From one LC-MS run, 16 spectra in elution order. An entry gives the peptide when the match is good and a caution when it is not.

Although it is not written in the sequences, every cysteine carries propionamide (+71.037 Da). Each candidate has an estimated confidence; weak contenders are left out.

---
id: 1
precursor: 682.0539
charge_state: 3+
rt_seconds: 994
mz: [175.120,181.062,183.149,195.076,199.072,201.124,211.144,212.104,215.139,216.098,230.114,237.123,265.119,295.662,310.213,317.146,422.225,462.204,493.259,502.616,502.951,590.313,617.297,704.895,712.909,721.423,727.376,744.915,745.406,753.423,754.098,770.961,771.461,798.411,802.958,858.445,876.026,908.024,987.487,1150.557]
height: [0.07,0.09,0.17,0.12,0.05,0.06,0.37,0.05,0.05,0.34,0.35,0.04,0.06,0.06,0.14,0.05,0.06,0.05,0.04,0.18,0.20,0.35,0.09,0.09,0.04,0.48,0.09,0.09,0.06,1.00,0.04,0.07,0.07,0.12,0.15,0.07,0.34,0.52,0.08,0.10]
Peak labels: y1 175.120; y12^2 704.895; y13^2 753.423; y14^2 802.958; y16^2 908.024; b2 230.114; y13-CH4SO^2 721.423; y13-NH3^2 744.915; y14-CH4SO^2 770.961; y16-CH4SO^2 876.026; b2-H2O 212.104; int(PLV) 310.213; y14-CH4SO^2+i 771.461
Putative IDs: {"TQPLVPPAAM(ox)KPQRPLQR": "90%"}
Mods: oxidation on M10
Theoretical neutral mass: 2043.1411 Da
Bonds covered: 5 of 17
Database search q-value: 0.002
Source protein: Olfactomedin-like protein 2B (Olfml2b, Q3V1G4)
Protein positions: 264-281
Order not fixed by the main ion series: T1-Q2, P3-L4, P7-Q17

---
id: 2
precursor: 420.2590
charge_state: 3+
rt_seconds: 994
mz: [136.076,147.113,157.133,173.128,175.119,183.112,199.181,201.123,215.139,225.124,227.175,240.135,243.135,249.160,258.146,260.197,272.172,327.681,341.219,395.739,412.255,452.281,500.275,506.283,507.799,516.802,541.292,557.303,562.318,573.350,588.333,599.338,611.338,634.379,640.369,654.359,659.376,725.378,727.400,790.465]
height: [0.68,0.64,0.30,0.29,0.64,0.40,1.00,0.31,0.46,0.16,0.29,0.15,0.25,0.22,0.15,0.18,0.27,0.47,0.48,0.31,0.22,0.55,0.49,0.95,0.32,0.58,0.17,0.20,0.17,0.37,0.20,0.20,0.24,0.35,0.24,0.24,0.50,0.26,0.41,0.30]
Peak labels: y1 175.119; y2 272.172; y4 506.283; y5 634.379; y7 790.465; y7^2 395.739; y8^2 452.281; y9^2 516.802; b2 227.175; y9-H2O^2 507.799; a2 199.181; int(LE-CO) 215.139; int(LE-H2O) 225.124; int(LE) 243.135
Putative IDs: {"LLELGVKPHPR": "99%"}
Mods: none
Theoretical neutral mass: 1257.7557 Da
Bonds covered: 7 of 10
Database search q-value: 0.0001
Source protein: Protein FAM171A2 (Fam171a2, A2A699)
Protein positions: 639-649
Order not fixed by the main ion series: G5-V6, P8-H9

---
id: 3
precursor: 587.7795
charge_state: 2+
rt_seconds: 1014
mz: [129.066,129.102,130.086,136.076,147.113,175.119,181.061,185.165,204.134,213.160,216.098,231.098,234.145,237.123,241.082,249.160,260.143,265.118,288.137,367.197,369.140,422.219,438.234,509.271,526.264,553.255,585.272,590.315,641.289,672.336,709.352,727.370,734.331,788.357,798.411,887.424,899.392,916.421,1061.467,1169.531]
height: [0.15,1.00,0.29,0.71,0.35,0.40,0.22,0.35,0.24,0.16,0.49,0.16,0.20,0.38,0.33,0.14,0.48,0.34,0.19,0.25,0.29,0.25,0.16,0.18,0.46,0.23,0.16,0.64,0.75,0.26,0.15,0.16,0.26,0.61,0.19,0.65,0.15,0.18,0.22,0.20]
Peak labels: y1 147.113; y2 204.134; y3 367.197; y4 438.234; y5 509.271; y6 672.336; y8 887.424; y9 1061.467; b2 288.137; y1-H2O 129.102; y1-NH3 130.086; a2 260.143; imm Y 136.076
Putative IDs: {"LCSQYAAYGK": "85%", "ICSQYAAYGK": "10%"}
Mods: only the fixed ones
Theoretical neutral mass: 1173.5488 Da
Bonds covered: 8 of 9
Order not fixed by the main ion series: S3-Q4

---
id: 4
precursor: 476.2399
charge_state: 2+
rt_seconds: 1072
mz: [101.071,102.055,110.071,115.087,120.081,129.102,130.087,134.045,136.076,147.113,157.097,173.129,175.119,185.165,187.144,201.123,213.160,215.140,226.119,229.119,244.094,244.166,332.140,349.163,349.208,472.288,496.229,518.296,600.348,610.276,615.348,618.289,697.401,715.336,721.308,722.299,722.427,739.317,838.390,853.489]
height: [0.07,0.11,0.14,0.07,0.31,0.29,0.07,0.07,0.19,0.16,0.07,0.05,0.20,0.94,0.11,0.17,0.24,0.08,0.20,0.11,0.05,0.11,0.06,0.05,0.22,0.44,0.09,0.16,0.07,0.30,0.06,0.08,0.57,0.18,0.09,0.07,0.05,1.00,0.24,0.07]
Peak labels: y1 175.119; y2 349.163; y3 496.229; y4 610.276; y5 739.317; y6 838.390; b2 213.160; y2-NH3 332.140; y5-H2O 721.308; y5-NH3 722.299; a2 185.165; int(VE-CO) 201.123; int(VE) 229.119; int(EN) 244.094; imm E 102.055; imm F 120.081
Putative IDs: {"LVENFCR": "99%"}
Mods: only the fixed ones
Theoretical neutral mass: 950.4644 Da
Bonds covered: 6 of 6
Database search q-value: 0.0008
Source protein: Prothrombin (F2, P19221)
Protein positions: 259-265
Order not fixed by the main ion series: none

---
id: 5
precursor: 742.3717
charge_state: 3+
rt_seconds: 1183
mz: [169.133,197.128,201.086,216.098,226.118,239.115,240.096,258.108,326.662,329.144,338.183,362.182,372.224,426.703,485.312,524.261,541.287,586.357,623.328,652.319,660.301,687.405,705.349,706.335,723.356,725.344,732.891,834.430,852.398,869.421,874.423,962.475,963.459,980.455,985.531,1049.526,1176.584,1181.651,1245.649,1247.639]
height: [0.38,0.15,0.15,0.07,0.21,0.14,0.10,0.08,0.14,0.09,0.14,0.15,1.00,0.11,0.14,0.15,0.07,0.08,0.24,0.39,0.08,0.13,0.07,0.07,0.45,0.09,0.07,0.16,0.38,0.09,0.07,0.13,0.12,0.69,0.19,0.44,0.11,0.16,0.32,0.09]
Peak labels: y3 372.224; y4 485.312; y5 586.357; y6 687.405; y7 834.430; y9 1049.526; y11 1245.649; y11^2 623.328; b2 239.115; b3 338.183; b4 524.261; b5 652.319; b5^2 326.662; b6 723.356; b6^2 362.182; b7 852.398; b7^2 426.703; b8 980.455; b10 1176.584; y9-CH4SO 985.531; y11-CH4SO 1181.651; b6-H2O 705.349; b6-NH3 706.335; int(PV-CO) 169.133; int(PV) 197.128; int(AE) 201.086; int(SQ) 216.098; int(QP) 226.118; int(EQ-H2O) 240.096; int(EQ) 258.108; int(QAE) 329.144; int(PVSQM(ox)T) 660.301
Putative IDs: {"HTVWQAEQPVSQM(ox)TTLPQK": "99%"}
Mods: oxidation on M13
Theoretical neutral mass: 2224.0947 Da
Bonds covered: 13 of 18
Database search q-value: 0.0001
Source protein: Prostacyclin synthase (Ptgis, O35074)
Protein positions: 316-334
Order not fixed by the main ion series: H1-T2, P9-V10, S11-Q12, P17-K19

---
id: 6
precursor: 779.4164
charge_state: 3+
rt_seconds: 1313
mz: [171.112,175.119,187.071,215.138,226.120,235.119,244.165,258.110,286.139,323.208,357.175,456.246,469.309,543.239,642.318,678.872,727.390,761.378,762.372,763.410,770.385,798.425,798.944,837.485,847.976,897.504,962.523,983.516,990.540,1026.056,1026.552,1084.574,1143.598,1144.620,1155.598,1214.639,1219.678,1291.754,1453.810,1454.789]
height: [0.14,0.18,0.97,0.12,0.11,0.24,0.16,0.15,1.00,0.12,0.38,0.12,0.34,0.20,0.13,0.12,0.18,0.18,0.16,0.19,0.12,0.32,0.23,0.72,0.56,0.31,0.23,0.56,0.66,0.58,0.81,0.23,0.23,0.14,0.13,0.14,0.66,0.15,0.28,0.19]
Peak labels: y4 469.309; y8 837.485; y11 1219.678; y12^2 678.872; y13 1453.810; y13^2 727.390; y15^2 798.425; y16^2 847.976; y17^2 897.504; y19^2 990.540; y20^2 1026.056; b2 187.071; b3 286.139; b4 357.175; b6 543.239; b7 642.318; b13 1214.639; int(AV) 171.112; int(PH) 235.119; int(AGE) 258.110; int(PPK) 323.208; y20^2+i 1026.552
Putative IDs: {"DAVAGEVVAAPHPWVPPSSPPKK": "99%"}
Mods: none
Theoretical neutral mass: 2335.2325 Da
Bonds covered: 12 of 22
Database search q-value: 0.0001
Source protein: Junctional sarcoplasmic reticulum protein 1 (Jsrp1, Q3MI48)
Protein positions: 150-172
Order not fixed by the main ion series: D1-A2, G5-E6, W14-V15, P16-S19, P20-K23

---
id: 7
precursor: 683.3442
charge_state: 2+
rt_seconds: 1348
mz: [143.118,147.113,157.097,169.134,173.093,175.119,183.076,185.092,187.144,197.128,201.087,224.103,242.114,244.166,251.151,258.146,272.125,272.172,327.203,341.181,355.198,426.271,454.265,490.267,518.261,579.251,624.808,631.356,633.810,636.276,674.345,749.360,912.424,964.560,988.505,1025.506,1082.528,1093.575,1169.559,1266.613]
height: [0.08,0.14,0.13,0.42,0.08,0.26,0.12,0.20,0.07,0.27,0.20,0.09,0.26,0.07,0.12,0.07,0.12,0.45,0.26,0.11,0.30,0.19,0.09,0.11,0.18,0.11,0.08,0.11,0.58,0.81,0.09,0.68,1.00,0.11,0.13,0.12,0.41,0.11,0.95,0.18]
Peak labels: y1 175.119; y4 579.251; y5 636.276; y6 749.360; y7 912.424; y8 1025.506; y9 1082.528; y10 1169.559; y11 1266.613; y11^2 633.810; b2 197.128; b4 341.181; b5 454.265; y11-H2O^2 624.808; a2 169.134; a5 426.271; prec-H2O^2 674.345; int(PS-CO) 157.097; int(PS) 185.092; int(PSG-H2O) 224.103; int(PSG) 242.114; int(SGL) 258.146; int(PSGL) 355.198; int(PSGLY) 518.261
Putative IDs: {"VPSGLYLGTCER": "99%"}
Mods: only the fixed ones
Theoretical neutral mass: 1364.6758 Da
Bonds covered: 9 of 11
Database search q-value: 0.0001
Source protein: Basement membrane-specific heparan sulfate proteoglycan core protein (Hspg2, Q05793)
Protein positions: 1147-1158
Order not fixed by the main ion series: T9-E11

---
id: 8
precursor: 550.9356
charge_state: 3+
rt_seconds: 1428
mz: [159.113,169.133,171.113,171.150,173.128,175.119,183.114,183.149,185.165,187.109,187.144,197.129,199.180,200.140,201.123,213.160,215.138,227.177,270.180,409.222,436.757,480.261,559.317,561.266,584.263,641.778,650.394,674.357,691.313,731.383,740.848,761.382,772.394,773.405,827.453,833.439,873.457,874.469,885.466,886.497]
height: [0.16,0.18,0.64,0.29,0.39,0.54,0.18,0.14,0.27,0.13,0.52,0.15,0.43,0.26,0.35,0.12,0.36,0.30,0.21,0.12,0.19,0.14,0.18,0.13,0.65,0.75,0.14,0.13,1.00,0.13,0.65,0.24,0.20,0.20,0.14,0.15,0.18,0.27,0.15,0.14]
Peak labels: y1 175.119; y9^2 584.263; y10^2 641.778; y11^2 691.313; y12^2 740.848; b2 171.113; b3 270.180
Putative IDs: {"GLVVDMNGFEEERR": "90%"}
Mods: none
Theoretical neutral mass: 1649.7832 Da
Bonds covered: 5 of 13
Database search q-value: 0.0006
Source protein: Alanine--tRNA ligase, cytoplasmic (Aars1, Q8BGQ7)
Protein positions: 433-446
Order not fixed by the main ion series: G1-L2, M6-R13

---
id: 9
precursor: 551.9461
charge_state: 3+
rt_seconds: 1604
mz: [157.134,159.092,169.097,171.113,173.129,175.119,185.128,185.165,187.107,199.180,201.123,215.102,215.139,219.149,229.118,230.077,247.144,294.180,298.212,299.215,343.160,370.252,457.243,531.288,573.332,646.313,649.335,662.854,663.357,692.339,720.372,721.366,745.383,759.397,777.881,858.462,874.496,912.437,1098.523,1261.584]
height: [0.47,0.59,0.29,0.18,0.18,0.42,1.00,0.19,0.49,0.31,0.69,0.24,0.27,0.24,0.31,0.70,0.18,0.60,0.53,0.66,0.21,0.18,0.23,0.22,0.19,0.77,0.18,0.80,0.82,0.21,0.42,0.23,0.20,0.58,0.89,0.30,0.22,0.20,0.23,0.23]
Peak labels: y2 294.180; y3 457.243; y10^2 662.854; y11^2 720.372; y12^2 777.881; b2 215.102; a2 187.107; imm W 159.092; y10^2+i 663.357
Putative IDs: {"VDDVRPEVTWYFK": "90%"}
Mods: none
Theoretical neutral mass: 1652.8199 Da
Bonds covered: 5 of 12
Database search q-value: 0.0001
Source protein: Prostaglandin F2 receptor negative regulator (Ptgfrn, Q9WV91)
Protein positions: 306-318
Order not fixed by the main ion series: V4-W10, F12-K13
Likely co-fragmented peptide: DNLIDDLQR (2+, m/z 551.28): y1 175.119; b2 230.077; b3 343.160; y4 531.288; y5 646.313; y6 759.397

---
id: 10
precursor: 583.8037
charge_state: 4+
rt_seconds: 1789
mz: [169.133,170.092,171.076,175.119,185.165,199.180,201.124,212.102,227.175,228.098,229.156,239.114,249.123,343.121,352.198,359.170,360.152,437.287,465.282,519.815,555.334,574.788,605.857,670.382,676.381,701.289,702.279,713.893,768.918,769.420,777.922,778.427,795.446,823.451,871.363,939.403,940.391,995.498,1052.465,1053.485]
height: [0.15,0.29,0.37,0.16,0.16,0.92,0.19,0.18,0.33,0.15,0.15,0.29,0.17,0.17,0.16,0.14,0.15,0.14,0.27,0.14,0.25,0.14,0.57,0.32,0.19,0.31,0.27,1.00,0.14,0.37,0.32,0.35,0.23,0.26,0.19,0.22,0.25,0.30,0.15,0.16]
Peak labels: y1 175.119; y8^2 519.815; y9^2 555.334; y10^2 605.857; y11^2 670.382; y12^2 713.893; y13^2 777.922; y3-NH3 352.198; y13-H2O^2 768.918; y13-NH3^2 769.420; b3-H2O 360.152; a2 249.123; y13^2+i 778.427
Putative IDs: {"EFTATEVQSETALLTWRPPR": "90%"}
Mods: none
Theoretical neutral mass: 2331.1859 Da
Bonds covered: 7 of 19
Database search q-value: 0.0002
Source protein: Tenascin (Tnc, Q80YX1)
Protein positions: 1801-1820
Order not fixed by the main ion series: E1-V7, L13-P19

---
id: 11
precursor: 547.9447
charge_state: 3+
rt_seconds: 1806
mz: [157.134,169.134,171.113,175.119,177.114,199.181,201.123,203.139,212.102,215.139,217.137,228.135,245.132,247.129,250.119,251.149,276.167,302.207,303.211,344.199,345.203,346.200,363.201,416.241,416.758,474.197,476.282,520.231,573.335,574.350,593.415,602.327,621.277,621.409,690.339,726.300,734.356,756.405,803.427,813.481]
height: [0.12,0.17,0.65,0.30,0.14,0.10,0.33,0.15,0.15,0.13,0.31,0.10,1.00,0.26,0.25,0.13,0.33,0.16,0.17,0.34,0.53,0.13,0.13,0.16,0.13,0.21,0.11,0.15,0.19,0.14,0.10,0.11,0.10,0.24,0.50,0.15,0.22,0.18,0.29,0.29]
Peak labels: y1 175.119; y2 276.167; y4 520.231; y6 690.339; y7 803.427; b6 726.300
Putative IDs: {"STM(ox)INYLLGLEDTR": "90%"}
Mods: oxidation on M3
Theoretical neutral mass: 1640.8080 Da
Bonds covered: 6 of 13
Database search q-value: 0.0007
Source protein: Sarcalumenin (Srl, Q7TQ48)
Protein positions: 106-119
Order not fixed by the main ion series: S1-Y6, G9-L10, E11-D12

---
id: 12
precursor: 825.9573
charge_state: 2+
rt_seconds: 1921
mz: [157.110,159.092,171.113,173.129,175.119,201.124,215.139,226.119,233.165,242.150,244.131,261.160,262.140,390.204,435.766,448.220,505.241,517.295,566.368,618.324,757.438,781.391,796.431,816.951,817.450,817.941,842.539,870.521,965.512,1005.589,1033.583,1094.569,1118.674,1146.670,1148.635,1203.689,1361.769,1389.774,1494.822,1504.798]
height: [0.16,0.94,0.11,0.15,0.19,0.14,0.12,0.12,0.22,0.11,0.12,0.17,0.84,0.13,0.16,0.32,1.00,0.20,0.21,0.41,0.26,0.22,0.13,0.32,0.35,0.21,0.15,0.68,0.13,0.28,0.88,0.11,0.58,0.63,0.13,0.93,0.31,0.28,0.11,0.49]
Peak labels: y2 262.140; y3 448.220; y4 505.241; y5 618.324; y6 781.391; b7 757.438; b8 870.521; b8^2 435.766; b9 1033.583; b9^2 517.295; b10 1146.670; b11 1203.689; b12 1389.774; b13 1504.798; y2-H2O 244.131; a9 1005.589; a10 1118.674; a12 1361.769; prec-H2O^2 816.951; int(IG) 171.113; int(SL-CO) 173.129; int(SL) 201.124; imm W 159.092; prec-H2O^2+i 817.450
Putative IDs: {"RPFGVSLLYIGWDK": "90%"}
Mods: none
Theoretical neutral mass: 1649.8930 Da
Bonds covered: 7 of 13
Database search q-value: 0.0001
Source protein: Proteasome subunit alpha type-4 (Psma4, Q9R1P0)
Protein positions: 128-141
Order not fixed by the main ion series: R1-L7

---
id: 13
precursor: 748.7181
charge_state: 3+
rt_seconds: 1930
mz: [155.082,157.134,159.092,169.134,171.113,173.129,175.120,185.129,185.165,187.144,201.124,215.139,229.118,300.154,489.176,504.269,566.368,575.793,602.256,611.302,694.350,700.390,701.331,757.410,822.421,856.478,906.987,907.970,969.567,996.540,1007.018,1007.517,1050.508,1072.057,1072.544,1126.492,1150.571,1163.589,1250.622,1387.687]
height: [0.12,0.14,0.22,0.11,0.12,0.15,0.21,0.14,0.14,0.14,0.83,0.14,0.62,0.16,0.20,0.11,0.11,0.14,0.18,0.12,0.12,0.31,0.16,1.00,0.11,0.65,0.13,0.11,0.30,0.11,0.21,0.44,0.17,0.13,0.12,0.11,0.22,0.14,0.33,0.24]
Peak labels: y4 504.269; y6 700.390; y7 757.410; y8 856.478; y9 969.567; b5 489.176; b6 602.256; b7 701.331
Putative IDs: {"GGCEAIVDTGTSLLVGPVEEVK": "90%"}
Mods: only the fixed ones
Theoretical neutral mass: 2243.1355 Da
Bonds covered: 8 of 21
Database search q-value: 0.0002
Order not fixed by the main ion series: G1-A5, D8-L13, P17-V18, E19-K22

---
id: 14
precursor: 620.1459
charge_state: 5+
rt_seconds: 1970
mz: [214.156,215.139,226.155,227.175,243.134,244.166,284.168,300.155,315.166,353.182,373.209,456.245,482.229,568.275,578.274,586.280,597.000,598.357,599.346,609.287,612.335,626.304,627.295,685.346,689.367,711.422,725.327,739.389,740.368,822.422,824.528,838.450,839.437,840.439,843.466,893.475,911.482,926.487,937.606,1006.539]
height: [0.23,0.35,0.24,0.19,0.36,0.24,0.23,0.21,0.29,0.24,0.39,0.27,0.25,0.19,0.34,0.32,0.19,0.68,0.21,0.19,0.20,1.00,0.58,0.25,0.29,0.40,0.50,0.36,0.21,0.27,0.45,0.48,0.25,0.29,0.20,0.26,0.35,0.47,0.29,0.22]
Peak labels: y3 373.209; y5 598.357; y7 824.528; y8 937.606; b3 300.155; b6 586.280; b7 685.346; b6-H2O 568.275
Putative IDs: {"VAEGTQVLELPFKGDDITM(ox)VLILPKPEK": "45%", "VAEGTQVIELPFKGDDITM(ox)VLILPKPEK": "45%"}

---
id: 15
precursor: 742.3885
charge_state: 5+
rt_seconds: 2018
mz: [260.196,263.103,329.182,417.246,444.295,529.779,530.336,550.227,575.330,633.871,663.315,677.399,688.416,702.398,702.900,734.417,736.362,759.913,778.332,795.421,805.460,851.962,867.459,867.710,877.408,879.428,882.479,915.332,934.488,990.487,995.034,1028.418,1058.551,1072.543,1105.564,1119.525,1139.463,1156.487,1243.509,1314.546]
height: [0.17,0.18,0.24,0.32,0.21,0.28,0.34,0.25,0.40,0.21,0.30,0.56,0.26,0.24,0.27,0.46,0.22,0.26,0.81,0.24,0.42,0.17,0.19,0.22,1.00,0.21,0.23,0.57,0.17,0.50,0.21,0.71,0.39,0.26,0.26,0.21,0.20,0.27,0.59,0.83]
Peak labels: y4 444.295; y5 575.330; y6 688.416; y12^2 633.871; y13^2 702.398; y14^2 759.913; y15^2 795.421; y16^2 851.962; y13^2+i 702.900
Putative IDs: {"NETLDATHLAEFHQIEGVIADHGLTLGHLMGVLR": "60%", "anything else": "40%"}

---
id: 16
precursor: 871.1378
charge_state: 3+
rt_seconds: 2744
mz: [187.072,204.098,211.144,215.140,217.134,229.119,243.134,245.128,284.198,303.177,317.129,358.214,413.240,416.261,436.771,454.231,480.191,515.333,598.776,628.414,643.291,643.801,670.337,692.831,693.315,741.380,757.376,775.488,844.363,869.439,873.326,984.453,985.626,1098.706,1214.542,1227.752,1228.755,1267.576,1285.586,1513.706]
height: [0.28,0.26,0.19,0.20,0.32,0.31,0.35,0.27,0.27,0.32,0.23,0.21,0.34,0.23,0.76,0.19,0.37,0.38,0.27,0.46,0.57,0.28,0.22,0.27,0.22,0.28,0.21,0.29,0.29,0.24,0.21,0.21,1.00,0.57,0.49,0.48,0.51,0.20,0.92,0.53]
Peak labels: y3 303.177; y4 416.261; y5 515.333; y6 628.414; y7 775.488; y8^2 436.771; y9 985.626; y10 1098.706; y11 1227.752; b3 284.198; b4 413.240; b6 670.337; b7 741.380; b9 869.439; b10 984.453; b12 1214.542; b13 1285.586; b15 1513.706; b13-H2O 1267.576; int(AD) 187.072; int(LP) 211.144; int(LE-CO) 215.140; int(PF-CO) 217.134; int(VE) 229.119; int(LE) 243.134; int(PF) 245.128; int(LPF) 358.214; y11+i 1228.755
Putative IDs: {"GLLEQEAGADTEAVELLPFLVLGAR": "99%"}
Mods: none
Theoretical neutral mass: 2610.3905 Da
Bonds covered: 17 of 24
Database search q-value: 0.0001
Source protein: Protein HGH1 homolog (Hgh1, Q8C3I8)
Protein positions: 15-39
Order not fixed by the main ion series: G1-L3, Q5-E6, G8-A9, T11-E12, G23-R25

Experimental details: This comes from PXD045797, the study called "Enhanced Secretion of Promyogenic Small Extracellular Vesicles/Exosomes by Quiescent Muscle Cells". Sample from Mus musculus. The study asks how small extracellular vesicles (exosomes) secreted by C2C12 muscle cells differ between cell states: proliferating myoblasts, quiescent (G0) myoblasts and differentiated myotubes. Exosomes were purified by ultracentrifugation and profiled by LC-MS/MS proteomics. Exosome pellets from ultracentrifugation, lysed, 50 µg run on SDS-PAGE, lanes cut into 10 slices, reduced, alkylated, in-gel trypsin digest, C18 tip desalting; nanoLC on PepMap C18 25 cm column, 60 min gradient, Orbitrap Exploris 240. Recorded for this sample: strain: C2C12A2 myoblast subclone; material: small extracellular vesicles (exosomes) from culture supernatant; extract: ultracentrifugation exosome pellet, SDS-PAGE in-gel trypsin digest. Protein cleavage by trypsin. The fragmentation method was HCD, and the measurements were made on Orbitrap Exploris 240.